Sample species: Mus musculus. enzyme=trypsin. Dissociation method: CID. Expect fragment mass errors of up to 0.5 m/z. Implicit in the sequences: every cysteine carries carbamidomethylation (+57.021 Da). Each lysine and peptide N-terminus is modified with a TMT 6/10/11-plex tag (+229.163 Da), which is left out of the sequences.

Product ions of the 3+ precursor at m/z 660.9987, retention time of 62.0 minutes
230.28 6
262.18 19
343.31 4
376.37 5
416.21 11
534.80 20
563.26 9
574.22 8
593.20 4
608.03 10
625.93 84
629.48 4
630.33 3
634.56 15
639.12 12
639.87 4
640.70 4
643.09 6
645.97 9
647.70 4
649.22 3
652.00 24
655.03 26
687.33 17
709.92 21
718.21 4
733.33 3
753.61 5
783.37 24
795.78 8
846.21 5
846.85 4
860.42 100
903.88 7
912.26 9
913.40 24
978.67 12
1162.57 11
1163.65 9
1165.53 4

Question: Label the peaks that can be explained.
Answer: y2 at 262.18 | y5 at 563.26 | y9²⁺ at 534.80 | y11²⁺ at 647.70 | y13²⁺ at 733.33 | y14²⁺ at 783.37 | b2 at 416.21 | b4 at 574.22 | b5 at 687.33 | b7 at 913.40 | b11²⁺ at 709.92 | b13²⁺ at 795.78 | b14²⁺ at 860.42 | b15²⁺ at 903.88 | p-H2O³⁺ at 655.03

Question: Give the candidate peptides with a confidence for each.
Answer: ADTGIPESFRDTAESR (99%)

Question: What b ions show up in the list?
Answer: b2, b4, b5, b7, b11, b13, b14 and b15.

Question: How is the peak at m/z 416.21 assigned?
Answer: You are looking at b2 at m/z 416.21, which corresponds to the first 2 residues (AD), charge 1+.

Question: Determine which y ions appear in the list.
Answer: y2, y5, y9, y11, y13 and y14.

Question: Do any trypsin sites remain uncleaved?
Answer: The chain stayed uncut after R10, which makes 1.